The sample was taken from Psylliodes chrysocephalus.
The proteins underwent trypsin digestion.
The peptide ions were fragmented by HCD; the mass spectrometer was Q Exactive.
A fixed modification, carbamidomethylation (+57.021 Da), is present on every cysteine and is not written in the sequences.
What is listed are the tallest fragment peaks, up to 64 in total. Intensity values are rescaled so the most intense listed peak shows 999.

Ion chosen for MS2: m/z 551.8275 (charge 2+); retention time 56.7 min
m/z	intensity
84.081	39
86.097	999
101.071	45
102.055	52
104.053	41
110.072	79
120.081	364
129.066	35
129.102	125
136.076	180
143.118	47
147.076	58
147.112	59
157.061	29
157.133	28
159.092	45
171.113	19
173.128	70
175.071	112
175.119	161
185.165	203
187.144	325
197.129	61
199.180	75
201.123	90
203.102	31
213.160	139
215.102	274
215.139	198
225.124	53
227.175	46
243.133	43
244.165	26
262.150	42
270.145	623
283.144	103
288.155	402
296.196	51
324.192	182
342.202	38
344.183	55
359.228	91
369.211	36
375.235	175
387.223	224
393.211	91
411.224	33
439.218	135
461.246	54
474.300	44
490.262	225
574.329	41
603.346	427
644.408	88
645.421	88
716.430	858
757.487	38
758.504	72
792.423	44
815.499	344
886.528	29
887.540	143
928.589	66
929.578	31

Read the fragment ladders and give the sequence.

Precursor: m/z 551.8275; charge: 2+; neutral mass: 1101.640 Da.

Reading from the C-terminal end, the y series starts at water plus a proton (19.018):
y1 175.119: +156.101 = R
y2 262.150: +87.031 = S
y3 375.235: +113.085 = L/I
y4 490.262: +115.027 = D
y5 603.346: +113.084 = L/I
y6 716.430: +113.084 = L/I
y7 815.499: +99.069 = V
y8 928.589: +113.090 = L/I
MH+ - last y ion: 174.06 = a mass that would fit S + S

b ladder as read from the N-terminus, with a proton (1.007) as the base:
b2 175.071: +174.064 = a mass that would fit S + S
b3 288.155: +113.084 = L/I
b4 387.223: +99.068 = V

What the steps support is [gap 174.064]LVLLDLSR; they leave the rest open. Leu and Ile weigh the same, so both are written L.

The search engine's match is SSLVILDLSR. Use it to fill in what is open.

174.064 Da is SS, whose residues add up to 174.064.
Calculated mass 1101.639 Da; observed 1101.640 Da.

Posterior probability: 0.99
Identified fragments:
86.10  imm L/I
147.08  a2+
157.06  b2-H2O+
173.13  SL-CO internal
175.07  b2+
175.12  y1+
185.17  LV-CO internal
199.18  IL-CO internal
201.12  SL internal
213.16  LV internal
227.18  IL internal
262.15  y2+
270.15  b3-H2O+
288.16  b3+
342.20  ILD internal
359.23  a4+
369.21  b4-H2O+
375.24  y3+
387.22  b4+
490.26  y4+
603.35  y5+
716.43  y6+
815.50  y7+
928.59  y8+